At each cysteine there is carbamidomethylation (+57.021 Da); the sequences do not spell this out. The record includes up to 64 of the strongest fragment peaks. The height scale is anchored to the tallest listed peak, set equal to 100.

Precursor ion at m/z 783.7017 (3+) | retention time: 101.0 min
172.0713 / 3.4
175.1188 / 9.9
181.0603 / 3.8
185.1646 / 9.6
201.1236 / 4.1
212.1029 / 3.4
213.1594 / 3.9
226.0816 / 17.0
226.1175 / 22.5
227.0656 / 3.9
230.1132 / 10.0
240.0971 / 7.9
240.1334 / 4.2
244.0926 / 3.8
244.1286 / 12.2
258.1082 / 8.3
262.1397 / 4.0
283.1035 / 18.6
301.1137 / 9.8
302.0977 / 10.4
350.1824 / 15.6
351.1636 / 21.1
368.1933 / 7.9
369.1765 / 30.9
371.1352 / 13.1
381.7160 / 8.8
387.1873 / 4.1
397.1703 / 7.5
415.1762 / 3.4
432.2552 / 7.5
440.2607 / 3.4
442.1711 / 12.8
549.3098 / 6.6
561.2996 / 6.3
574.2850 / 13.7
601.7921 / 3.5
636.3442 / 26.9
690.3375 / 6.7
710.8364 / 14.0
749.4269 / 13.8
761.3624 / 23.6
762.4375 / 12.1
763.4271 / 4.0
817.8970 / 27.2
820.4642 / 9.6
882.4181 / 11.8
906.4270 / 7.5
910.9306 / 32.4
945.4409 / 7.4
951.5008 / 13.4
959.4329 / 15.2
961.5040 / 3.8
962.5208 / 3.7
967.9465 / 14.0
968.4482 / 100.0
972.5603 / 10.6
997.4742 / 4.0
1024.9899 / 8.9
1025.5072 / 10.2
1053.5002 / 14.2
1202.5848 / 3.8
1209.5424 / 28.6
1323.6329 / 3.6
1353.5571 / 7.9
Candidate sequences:
1. ENGIN(deam)GELTSADRETAEEVSAR (prob. 0.95)
PTMs: deamidation on N5
Chemical formula: C93H153N29O42
Monoisotopic mass: 2348.0728 Da
Precursor error: +4.5 ppm
Share of listed intensity explained: 46%
Cleavages seen: 13 of 21
Order not fixed by the main ion series: E1-N2, S10-D12, R13-A16, V19-A21
Labelled peaks:
  175.1188 y1
  432.2552 y4
  561.2996 y5
  690.3375 y6
  574.2850 y10 2+
  710.8364 y13 2+
  761.3624 y14 2+
  817.8970 y15 2+
  882.4181 y16 2+
  910.9306 y17 2+
  968.4482 y18 2+
  1024.9899 y19 2+
  1053.5002 y20 2+
  244.0926 b2
  301.1137 b3
  226.0816 b2-H2O
  227.0656 b2-NH3
  283.1035 b3-H2O
  397.1703 b4-NH3
  172.0713 internal-NG
  302.0977 internal-N(deam)GE
  387.1873 internal-EVSA

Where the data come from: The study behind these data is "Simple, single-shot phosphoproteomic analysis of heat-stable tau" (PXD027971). Species in the dataset: Macaca mulatta and Rattus norvegicus. Experimental condition: material: dorsolateral prefrontal cortex; time: 15.5 years of age; age group: young; extract: heat-stable fraction, total lysate (unenriched). The peptides come from proteins digested with trypsin. MS/MS acquired on Q Exactive.